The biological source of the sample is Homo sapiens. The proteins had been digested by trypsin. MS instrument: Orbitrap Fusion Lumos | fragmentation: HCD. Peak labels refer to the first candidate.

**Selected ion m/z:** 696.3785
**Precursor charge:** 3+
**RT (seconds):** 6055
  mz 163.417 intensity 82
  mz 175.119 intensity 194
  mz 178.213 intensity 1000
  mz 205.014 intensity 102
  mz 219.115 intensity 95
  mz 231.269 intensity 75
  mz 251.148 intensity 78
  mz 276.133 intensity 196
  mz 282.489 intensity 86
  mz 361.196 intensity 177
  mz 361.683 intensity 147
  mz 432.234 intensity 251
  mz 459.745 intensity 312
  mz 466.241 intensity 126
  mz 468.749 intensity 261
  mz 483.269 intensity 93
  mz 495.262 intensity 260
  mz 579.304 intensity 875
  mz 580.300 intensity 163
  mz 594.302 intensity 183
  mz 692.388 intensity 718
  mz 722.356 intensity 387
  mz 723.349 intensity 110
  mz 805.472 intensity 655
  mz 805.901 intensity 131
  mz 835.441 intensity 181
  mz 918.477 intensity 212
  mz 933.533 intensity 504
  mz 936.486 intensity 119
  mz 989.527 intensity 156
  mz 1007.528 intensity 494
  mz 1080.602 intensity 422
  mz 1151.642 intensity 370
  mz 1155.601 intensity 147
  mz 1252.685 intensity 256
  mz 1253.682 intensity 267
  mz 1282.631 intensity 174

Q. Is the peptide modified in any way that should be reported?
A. None.

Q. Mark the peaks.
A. 175.119 is y1 +R, 361.196 is y2 +W, 432.234 is y3 +A, 579.304 is y4 +F, 692.388 is y5 +L, 805.472 is y6 +L, 933.533 is y7 +Q, 1080.602 is y8 +F, 1151.642 is y9 +A, 1252.685 is y10 +T, 251.148 is b2 +HL, 466.241 is b4 +NT, 594.302 is b5 +Q, 722.356 is b6 +Q, 361.683 is b6++, 835.441 is b7 +L, 936.486 is b8 +T, 468.749 is b8++, 1007.528 is b9 +A, 918.477 is b8-H2O, 459.745 is b8-H2O++, 989.527 is b9-H2O, 495.262 is b9-H2O++, 219.115 is internal AF, 276.133 is internal FQ, 1253.682 is y10 isotope

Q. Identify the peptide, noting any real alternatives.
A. {"HLNTQQLTAFQLLFAWR": "99%"}

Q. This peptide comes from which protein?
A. Exosome complex component 10 (EXOSC10, Q01780), residues 501 to 517.